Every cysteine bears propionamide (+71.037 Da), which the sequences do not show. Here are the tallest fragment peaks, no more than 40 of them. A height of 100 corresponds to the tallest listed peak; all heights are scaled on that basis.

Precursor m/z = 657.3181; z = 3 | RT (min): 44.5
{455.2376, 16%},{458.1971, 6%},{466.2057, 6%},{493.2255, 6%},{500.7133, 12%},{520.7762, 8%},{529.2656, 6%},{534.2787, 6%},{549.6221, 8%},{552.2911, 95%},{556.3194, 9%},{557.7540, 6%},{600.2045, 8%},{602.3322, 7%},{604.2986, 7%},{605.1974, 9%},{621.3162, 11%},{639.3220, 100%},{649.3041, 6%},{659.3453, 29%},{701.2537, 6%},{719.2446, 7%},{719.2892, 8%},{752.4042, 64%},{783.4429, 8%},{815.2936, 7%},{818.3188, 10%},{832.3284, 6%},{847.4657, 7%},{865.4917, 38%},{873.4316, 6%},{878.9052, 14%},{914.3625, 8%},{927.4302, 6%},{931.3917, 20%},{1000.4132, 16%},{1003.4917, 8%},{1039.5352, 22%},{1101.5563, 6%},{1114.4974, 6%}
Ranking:
1. VNN[+0.9840]GGCSNLCLLSPGGGHK | 0.75
2. VNNGGCSN[+0.9840]LCLLSPGGGHK | 0.05
3. other | 0.20
The fragments leave the site open.
Neutral mass: 1968.932 Da
Ions assigned, taking the likeliest candidate: [(455.2376, "y5"), (552.2911, "y6"), (639.3220, "y7"), (752.4042, "y8"), (865.4917, "y9"), (1039.5352, "y10"), (878.9052, "y17++"), (818.3188, "b8"), (931.3917, "b9"), (621.3162, "y7-H2O"), (927.4302, "y18-NH3++"), (600.2045, "b6-NH3"), (914.3625, "b9-NH3")]

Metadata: Source organism: Homo sapiens. Digested with trypsin. Source instrument: timsTOF Pro.